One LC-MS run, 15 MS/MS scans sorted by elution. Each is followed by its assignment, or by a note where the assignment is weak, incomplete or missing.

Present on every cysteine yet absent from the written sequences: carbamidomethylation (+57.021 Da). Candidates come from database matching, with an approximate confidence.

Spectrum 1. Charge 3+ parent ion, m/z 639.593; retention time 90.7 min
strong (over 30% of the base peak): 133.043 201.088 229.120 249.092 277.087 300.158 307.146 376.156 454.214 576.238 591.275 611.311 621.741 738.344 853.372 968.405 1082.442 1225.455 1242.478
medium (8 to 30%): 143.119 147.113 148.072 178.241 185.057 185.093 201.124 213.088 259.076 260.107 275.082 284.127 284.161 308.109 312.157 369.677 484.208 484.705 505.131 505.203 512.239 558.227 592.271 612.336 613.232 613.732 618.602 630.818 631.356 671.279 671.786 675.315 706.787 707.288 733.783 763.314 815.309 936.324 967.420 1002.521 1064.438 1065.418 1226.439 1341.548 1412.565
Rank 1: M[Oxidation]EVEAVCNN[Deamidated]DFHFCK
Match confidence: moderate
Close rivals: M[Oxidation]EVEAVCN[Deamidated]NDFHFCK (very low)
From protein: Vitellogenin-6 (vit-6, P18948)
Peak labels, taking the likeliest candidate: 133.043 = C(cam) immonium | 147.113 = y1 | 201.088 = internal EA | 201.124 = internal EV-CO | 213.088 = b2-CH4SO | 229.120 = internal EV | 249.092 = a2 | 259.076 = b2-H2O | 260.107 = internal VC | 275.082 = internal CN | 277.087 = b2 | 300.158 = internal VEA | 307.146 = y2 | 308.109 = internal FC | 312.157 = b3-CH4SO | 369.677 = y5²⁺ | 376.156 = b3 | 454.214 = y3 | 484.705 = y7²⁺ | 505.203 = b4 | 512.239 = b5-CH4SO | 558.227 = b5-H2O | 576.238 = b5 | 591.275 = y4 | 611.311 = b6-CH4SO | 613.232 = y9-NH3²⁺ | 613.732 = y9-NH3²⁺ 13C | 621.741 = y9²⁺ | 671.279 = y10²⁺ | 675.315 = b6 | 706.787 = y11²⁺ | 707.288 = y11²⁺ 13C | 738.344 = y5 | 853.372 = y6 | 968.405 = y7 | 1064.438 = y8-H2O | 1065.418 = y8-NH3 | 1082.442 = y8 | 1225.455 = y9-NH3 | 1242.478 = y9 | 1341.548 = y10 | 1412.565 = y11

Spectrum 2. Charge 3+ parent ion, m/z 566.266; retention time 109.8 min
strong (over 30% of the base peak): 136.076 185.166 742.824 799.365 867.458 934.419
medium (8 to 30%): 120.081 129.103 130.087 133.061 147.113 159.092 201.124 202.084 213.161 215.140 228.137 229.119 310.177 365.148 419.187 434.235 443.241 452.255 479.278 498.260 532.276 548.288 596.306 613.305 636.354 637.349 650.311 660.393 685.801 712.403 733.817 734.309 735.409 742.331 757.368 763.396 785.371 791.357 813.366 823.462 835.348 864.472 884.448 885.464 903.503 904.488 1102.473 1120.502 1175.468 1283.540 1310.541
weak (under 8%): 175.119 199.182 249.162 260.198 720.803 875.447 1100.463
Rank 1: VLNSYWVAEDSTYK plus a sodium ion in place of a proton (+21.982 Da), site not determined
Match confidence: high
Close rivals: none
From protein: Large ribosomal subunit protein eL15 (rpl-15, P91374)
Peak labels: 129.103 = y1-H2O | 130.087 = y1-NH3 | 136.076 = Y immonium | 147.113 = y1 | 159.092 = W immonium | 185.166 = a2 | 202.084 = internal NS | 213.161 = b2 | 228.137 = internal LN | 310.177 = y2 | 365.148 = internal NSY | 498.260 = y4 | 685.801 = y11²⁺ | 733.817 = y12-H2O²⁺ | 734.309 = y12-NH3²⁺ | 742.824 = y12²⁺ | 799.365 = y13²⁺ | 835.348 = y7 | 934.419 = y8 | 1120.502 = y9

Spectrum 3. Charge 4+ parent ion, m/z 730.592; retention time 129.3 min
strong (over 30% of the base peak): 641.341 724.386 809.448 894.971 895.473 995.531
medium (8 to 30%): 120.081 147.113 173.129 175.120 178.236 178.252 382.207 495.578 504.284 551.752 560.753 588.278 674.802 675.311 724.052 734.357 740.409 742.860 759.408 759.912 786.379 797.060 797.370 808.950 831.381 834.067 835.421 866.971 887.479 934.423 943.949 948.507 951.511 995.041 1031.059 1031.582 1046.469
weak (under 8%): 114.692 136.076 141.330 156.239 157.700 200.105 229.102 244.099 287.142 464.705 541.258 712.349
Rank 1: CLFQ[Ammonia-loss]GAHHVSIDSPEENQFVHELSR
Match confidence: very low
Close rivals: none
Peak labels: 120.081 = F immonium | 175.120 = y1 | 495.578 = y12³⁺ | 504.284 = y4 | 551.752 = b10-H2O²⁺ | 560.753 = b10²⁺ | 641.341 = y5 | 674.802 = b12²⁺ | 734.357 = y12-NH3²⁺ | 740.409 = y6 | 742.860 = y12²⁺ | 786.379 = y13²⁺ | 831.381 = b15²⁺ | 887.479 = y7 | 943.949 = y16²⁺

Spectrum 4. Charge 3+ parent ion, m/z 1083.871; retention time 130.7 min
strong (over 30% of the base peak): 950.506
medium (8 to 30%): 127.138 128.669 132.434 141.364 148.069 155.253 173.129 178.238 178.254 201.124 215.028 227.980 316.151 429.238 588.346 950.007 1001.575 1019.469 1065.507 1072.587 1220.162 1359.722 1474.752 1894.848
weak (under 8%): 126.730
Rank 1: TVDLVGKEFDTQNNAAADSEAAAQITAQIEK with an M+1 precursor
Match confidence: high
Close rivals: none
Modified residues: none | Calculated mass: 3247.5844 Da | Bonds covered: 8 of 30 | From protein: Ribosome biogenesis protein BRX1 homolog (K12H4.3, P34524) | Order not shown by the fragments: T1-V2, V5-A17, S19-A21, A23-T26, A27-K31
Peak labels: 173.129 = a2 | 201.124 = b2 | 316.151 = b3 | 429.238 = b4 | 588.346 = y5 | 1001.575 = y9 | 1072.587 = y10 | 1359.722 = y13 | 1474.752 = y14

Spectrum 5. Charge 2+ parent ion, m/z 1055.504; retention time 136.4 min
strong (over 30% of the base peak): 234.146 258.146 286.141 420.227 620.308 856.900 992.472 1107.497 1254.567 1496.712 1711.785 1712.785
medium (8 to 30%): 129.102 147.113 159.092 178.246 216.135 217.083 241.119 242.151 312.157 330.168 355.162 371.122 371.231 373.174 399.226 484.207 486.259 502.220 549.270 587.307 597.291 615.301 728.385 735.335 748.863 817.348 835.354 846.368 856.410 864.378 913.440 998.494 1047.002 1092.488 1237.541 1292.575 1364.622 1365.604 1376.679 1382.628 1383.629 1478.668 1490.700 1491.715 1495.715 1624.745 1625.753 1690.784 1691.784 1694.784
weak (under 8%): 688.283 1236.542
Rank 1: N[Deamidated]GLISELQFDKEDAEWSK
Match confidence: high
Close rivals: none
Modified residues: deamidation on N1 | Calculated mass: 2108.9902 Da | Bonds covered: 15 of 17 | From protein: Vitellogenin-2 (vit-2, P05690) | Order not shown by the fragments: N1-L3
Peak labels: 129.102 = y1-H2O | 147.113 = y1 | 159.092 = W immonium | 216.135 = y2-H2O | 217.083 = internal SE | 234.146 = y2 | 242.151 = internal LQ | 258.146 = a3 | 286.141 = b3 | 312.157 = internal ISE-H2O | 330.168 = internal ISE | 355.162 = internal DKE-H2O | 371.231 = a4 | 373.174 = internal DKE | 399.226 = b4 | 420.227 = y3 | 486.259 = b5 | 549.270 = y4 | 587.307 = a6 | 597.291 = b6-H2O | 615.301 = b6 | 620.308 = y5 | 728.385 = b7 | 735.335 = y6 | 846.368 = y7-H2O | 864.378 = y7 | 992.472 = y8 | 1047.002 = parent-NH3²⁺ | 1107.497 = y9 | 1237.541 = y10-NH3 | 1254.567 = y10 | 1364.622 = y11-H2O | 1365.604 = y11-NH3 | 1382.628 = y11 | 1383.629 = y11 13C | 1490.700 = b13 | 1491.715 = b13 13C | 1495.715 = y12 | 1496.712 = y12 13C | 1624.745 = y13 | 1625.753 = y13 13C | 1690.784 = b15 | 1691.784 = b15 13C | 1711.785 = y14 | 1712.785 = y14 13C

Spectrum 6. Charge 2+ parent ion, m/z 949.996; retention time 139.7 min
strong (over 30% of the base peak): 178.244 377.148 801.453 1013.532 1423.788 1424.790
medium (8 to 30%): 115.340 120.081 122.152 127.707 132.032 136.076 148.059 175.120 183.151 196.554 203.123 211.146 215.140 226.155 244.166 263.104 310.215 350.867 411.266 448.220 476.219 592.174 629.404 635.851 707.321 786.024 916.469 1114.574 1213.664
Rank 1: FDNVPLVTPN[Deamidated]GDVLIER
Match confidence: very high
Close rivals: none
Modified residues: deamidation on N10 | Calculated mass: 1897.9785 Da | Bonds covered: 10 of 16 | From protein: Peroxisomal Membrane Protein related (pmp-2, Q18598) | Order not shown by the fragments: F1-D2, P5-L6, G11-D12, V13-E16
Peak labels: 120.081 = F immonium | 175.120 = y1 | 183.151 = internal PL-CO | 211.146 = internal PL | 263.104 = b2 | 310.215 = internal VPL | 377.148 = b3 | 411.266 = internal PLVT | 448.220 = a4 | 476.219 = b4 | 629.404 = y5 | 801.453 = y7 | 916.469 = y8 | 1013.532 = y9 | 1114.574 = y10 | 1213.664 = y11 | 1423.788 = y13 | 1424.790 = y13 13C

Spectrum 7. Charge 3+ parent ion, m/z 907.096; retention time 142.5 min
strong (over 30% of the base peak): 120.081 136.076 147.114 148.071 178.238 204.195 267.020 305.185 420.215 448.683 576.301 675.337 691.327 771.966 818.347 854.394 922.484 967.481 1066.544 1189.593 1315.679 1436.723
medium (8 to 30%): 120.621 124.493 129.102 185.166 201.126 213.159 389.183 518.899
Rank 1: YNPDGSLFASTGGDGTIVLYN[Deamidated]GVDGTK
Match confidence: high
Close rivals: none
Modified residues: deamidation on N21 | Calculated mass: 2718.2661 Da | Bonds covered: 8 of 26 | From protein: Actin-interacting protein 1 (unc-78, Q11176) | Order not shown by the fragments: Y1-I17, G22-V23, G25-T26
Peak labels: 120.081 = F immonium | 129.102 = y1-H2O | 136.076 = Y immonium | 147.114 = y1 | 185.166 = internal IV-CO | 201.126 = internal SL | 213.159 = internal IV | 305.185 = y3 | 420.215 = y4 | 576.301 = y6 | 691.327 = y7 | 854.394 = y8 | 967.481 = y9 | 1066.544 = y10

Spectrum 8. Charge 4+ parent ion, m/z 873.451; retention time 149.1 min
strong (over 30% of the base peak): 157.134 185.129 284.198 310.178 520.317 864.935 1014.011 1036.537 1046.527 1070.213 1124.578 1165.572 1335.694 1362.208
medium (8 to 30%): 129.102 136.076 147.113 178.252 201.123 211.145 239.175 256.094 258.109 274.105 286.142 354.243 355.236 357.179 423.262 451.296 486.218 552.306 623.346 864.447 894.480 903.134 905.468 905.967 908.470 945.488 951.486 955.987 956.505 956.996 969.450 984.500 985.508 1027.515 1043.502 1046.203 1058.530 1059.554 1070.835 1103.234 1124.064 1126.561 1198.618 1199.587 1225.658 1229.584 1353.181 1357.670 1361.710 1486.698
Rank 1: AIVAGEVEPTKEQIDTPILEGLEGDQLAELYK and a sodium ion in place of a proton (+21.982 Da), position not fixed by the fragments
Match confidence: high
Close rivals: none
From protein: Nucleosome assembly protein 1-like 1 (nap-1, Q19007)
Peak labels: 129.102 = y1-H2O | 136.076 = Y immonium | 147.113 = y1 | 157.134 = a2 | 185.129 = b2 | 258.109 = internal AGE | 284.198 = b3 | 286.142 = internal GEV | 310.178 = y2 | 355.236 = b4 | 357.179 = internal QID | 423.262 = y3 | 486.218 = internal EQID | 552.306 = y4 | 623.346 = y5 | 905.468 = y16²⁺ | 905.967 = y16²⁺ 13C | 955.987 = y17²⁺ | 1036.537 = y9 | 1046.203 = y28³⁺ | 1165.572 = y10 | 1198.618 = y21²⁺ | 1335.694 = y12 | 1353.181 = y24-NH3²⁺ | 1361.710 = y24²⁺ | 1362.208 = y24²⁺ 13C | 1486.698 = y13

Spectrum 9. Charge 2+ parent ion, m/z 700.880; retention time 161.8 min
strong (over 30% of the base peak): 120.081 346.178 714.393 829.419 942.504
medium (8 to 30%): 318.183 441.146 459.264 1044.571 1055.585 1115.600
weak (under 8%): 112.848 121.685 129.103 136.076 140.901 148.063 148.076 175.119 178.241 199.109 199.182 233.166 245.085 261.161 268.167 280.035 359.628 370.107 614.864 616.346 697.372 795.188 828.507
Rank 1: [Formyl]-GLFIIDPSQNLR
Match confidence: high
Close rivals: none
Modified residues: formylation on the N-terminus | Calculated mass: 1399.7460 Da | Bonds covered: 6 of 11 | From protein: Peroxiredoxin prdx-2 (prdx-2, A0A0K3AUJ9) | Order not shown by the fragments: G1-L2, P7-L11
Peak labels: 120.081 = F immonium | 175.119 = y1 | 199.109 = b2 | 233.166 = internal LF-CO | 261.161 = internal LF | 318.183 = a3 | 346.178 = b3 | 459.264 = b4 | 697.372 = y6-NH3 | 714.393 = y6 | 829.419 = y7 | 942.504 = y8 | 1055.585 = y9

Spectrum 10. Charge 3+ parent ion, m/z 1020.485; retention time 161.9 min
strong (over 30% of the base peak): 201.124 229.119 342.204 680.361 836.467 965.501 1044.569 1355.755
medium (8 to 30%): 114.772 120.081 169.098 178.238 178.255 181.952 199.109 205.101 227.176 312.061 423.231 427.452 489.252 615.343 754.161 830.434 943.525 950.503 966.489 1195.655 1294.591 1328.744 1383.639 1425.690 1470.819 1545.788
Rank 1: GNEM[Oxidation]SEVLRDFPELTMEVEGVTTSIMK with an M+1 precursor
Match confidence: low
Close rivals: none
Peak labels: 120.081 = F immonium | 680.361 = y6 | 836.467 = y8 | 965.501 = y9 | 1294.591 = b11 | 1425.690 = y13

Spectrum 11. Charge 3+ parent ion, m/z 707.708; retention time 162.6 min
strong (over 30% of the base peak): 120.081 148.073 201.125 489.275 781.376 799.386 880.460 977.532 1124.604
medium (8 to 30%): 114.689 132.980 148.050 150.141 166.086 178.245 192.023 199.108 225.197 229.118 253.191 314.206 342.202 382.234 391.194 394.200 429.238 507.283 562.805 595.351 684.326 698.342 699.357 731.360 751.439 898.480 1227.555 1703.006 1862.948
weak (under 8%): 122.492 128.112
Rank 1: [Delta:H(2)C(2)]-LIESNDTVVFPEGVTFTVK
Match confidence: high
Close rivals: none
Modified residues: an acetaldehyde adduct on the N-terminus | Calculated mass: 2120.1041 Da | Bonds covered: 8 of 18 | From protein: Large ribosomal subunit protein uL6 (rpl-9, Q95Y90) | Order not shown by the fragments: L1-I2, S4-D6, P11-E12, G13-V14, T15-K19
Peak labels: 120.081 = F immonium | 201.125 = internal TV | 225.197 = a2 | 253.191 = b2 | 382.234 = b3 | 489.275 = y9²⁺ | 562.805 = y10²⁺ | 595.351 = y5 | 698.342 = b6 | 751.439 = y7 | 781.376 = b7-H2O | 799.386 = b7 | 977.532 = y9 | 1124.604 = y10

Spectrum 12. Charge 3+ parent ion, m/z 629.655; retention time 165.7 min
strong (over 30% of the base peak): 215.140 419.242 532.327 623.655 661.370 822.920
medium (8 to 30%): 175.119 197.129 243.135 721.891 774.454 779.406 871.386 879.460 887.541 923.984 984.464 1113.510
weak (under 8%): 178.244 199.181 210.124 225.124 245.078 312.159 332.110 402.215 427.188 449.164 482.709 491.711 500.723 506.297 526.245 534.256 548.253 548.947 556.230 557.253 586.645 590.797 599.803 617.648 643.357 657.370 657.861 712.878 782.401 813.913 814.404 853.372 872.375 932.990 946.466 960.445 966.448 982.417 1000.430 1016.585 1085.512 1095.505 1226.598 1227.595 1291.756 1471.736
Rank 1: ELSDEFKELLELPFR with a sodium ion in place of a proton (+21.982 Da); the site is not settled
Match confidence: high
Close rivals: none
From protein: Vitellogenin-5 (vit-5, P06125)
Peak labels: 175.119 = y1 | 210.124 = y3²⁺ | 215.140 = a2 | 225.124 = b2-H2O | 243.135 = b2 | 312.159 = b3-H2O | 402.215 = y3-NH3 | 419.242 = y3 | 427.188 = b4-H2O | 491.711 = b8-H2O²⁺ | 500.723 = b8²⁺ | 532.327 = y4 | 548.253 = b9-H2O²⁺ | 548.947 = y13³⁺ | 557.253 = b9²⁺ | 586.645 = y14³⁺ | 623.655 = parent-H2O³⁺ | 643.357 = y5-H2O | 661.370 = y5 | 712.878 = y11-H2O²⁺ | 721.891 = y11²⁺ | 774.454 = y6 | 779.406 = y12²⁺ | 813.913 = y13-H2O²⁺ | 814.404 = y13-NH3²⁺ | 822.920 = y13²⁺ | 853.372 = b7-H2O | 871.386 = b7 | 879.460 = y14²⁺ | 887.541 = y7 | 982.417 = b8-H2O | 1000.430 = b8 | 1016.585 = y8 | 1085.512 = a9 | 1095.505 = b9-H2O | 1113.510 = b9 | 1226.598 = b10 | 1227.595 = b10 13C | 1291.756 = y10

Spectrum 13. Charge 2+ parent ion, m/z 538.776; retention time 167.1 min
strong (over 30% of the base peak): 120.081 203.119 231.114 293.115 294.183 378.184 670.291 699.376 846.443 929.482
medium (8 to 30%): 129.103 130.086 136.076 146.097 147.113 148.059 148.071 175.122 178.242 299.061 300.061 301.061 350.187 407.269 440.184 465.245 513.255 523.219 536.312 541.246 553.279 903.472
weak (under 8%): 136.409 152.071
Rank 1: [Delta:H(2)C(2)]-FGFYEIFK
Match confidence: high
Close rivals: none
Modified residues: an acetaldehyde adduct on the N-terminus | Calculated mass: 1075.5379 Da | Bonds covered: 7 of 7 | Order not shown by the fragments: none
Peak labels: 120.081 = F immonium | 129.103 = y1-H2O | 130.086 = y1-NH3 | 136.076 = Y immonium | 146.097 = a1 | 147.113 = y1 | 203.119 = a2 | 231.114 = b2 | 293.115 = internal YE | 294.183 = y2 | 350.187 = y5²⁺ | 378.184 = b3 | 407.269 = y3 | 440.184 = internal FYE | 513.255 = a4 | 536.312 = y4 | 541.246 = b4 | 670.291 = b5 | 699.376 = y5 | 846.443 = y6 | 903.472 = y7

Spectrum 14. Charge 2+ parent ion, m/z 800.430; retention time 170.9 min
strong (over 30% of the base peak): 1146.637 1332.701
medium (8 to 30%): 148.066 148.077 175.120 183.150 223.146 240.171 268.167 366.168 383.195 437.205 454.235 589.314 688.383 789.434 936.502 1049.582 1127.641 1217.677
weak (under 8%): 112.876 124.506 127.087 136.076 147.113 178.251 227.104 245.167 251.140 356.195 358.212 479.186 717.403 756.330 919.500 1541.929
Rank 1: [Delta:H(2)C(2)]-QLDAPLFTVWLDR
Match confidence: low
Close rivals: none
Peak labels: 127.087 = a1 | 175.120 = y1 | 240.171 = a2 | 251.140 = b2-NH3 | 268.167 = b2 | 366.168 = b3-NH3 | 383.195 = b3 | 437.205 = b4-NH3 | 454.235 = b4 | 589.314 = y4 | 688.383 = y5 | 789.434 = y6 | 936.502 = y7 | 1049.582 = y8 | 1146.637 = y9 | 1217.677 = y10 | 1332.701 = y11

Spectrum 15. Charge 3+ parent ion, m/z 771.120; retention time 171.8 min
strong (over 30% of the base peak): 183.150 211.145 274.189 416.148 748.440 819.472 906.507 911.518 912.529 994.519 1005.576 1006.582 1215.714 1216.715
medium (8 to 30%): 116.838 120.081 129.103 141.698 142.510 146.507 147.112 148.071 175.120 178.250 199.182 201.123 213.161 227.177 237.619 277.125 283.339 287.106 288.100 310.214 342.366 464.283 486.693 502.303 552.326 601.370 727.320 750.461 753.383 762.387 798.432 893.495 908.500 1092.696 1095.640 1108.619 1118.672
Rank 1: ILGSQGEILLAPLVSAFVLDVR with an M+1 precursor
Match confidence: very high
Close rivals: none
Modified residues: none | Calculated mass: 2309.3359 Da | Bonds covered: 13 of 21 | From protein: E3 ubiquitin-protein ligase ubr-1 (ubr-1, P91133) | Order not shown by the fragments: G3-I8, L10-A11, L19-D20
Peak labels: 120.081 = F immonium | 175.120 = y1 | 183.150 = internal PL-CO | 199.182 = a2 | 211.145 = internal PL | 213.161 = internal LV | 227.177 = b2 | 274.189 = y2 | 310.214 = internal PLV | 502.303 = y4 | 601.370 = y5 | 748.440 = y6 | 798.432 = b8 | 819.472 = y7 | 906.507 = y8 | 911.518 = b9 | 912.529 = b9 13C | 1005.576 = y9 | 1006.582 = y9 13C | 1095.640 = b11 | 1118.672 = y10 | 1215.714 = y11 | 1216.715 = y11 13C

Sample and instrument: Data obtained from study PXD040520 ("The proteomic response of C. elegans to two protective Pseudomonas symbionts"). This one is from Caenorhabditis elegans. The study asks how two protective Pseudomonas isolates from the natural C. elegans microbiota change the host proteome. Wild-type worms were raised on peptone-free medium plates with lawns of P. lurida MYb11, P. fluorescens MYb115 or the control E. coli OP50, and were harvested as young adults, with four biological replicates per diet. The sample: material: whole body; genotype: wild type; treatment: Pseudomonas lurida MYb11; time: 12 h post L4 (young adult); medium: peptone-free medium plates. Proteolysis was carried out with trypsin. These are HCD spectra acquired on Orbitrap Fusion Lumos.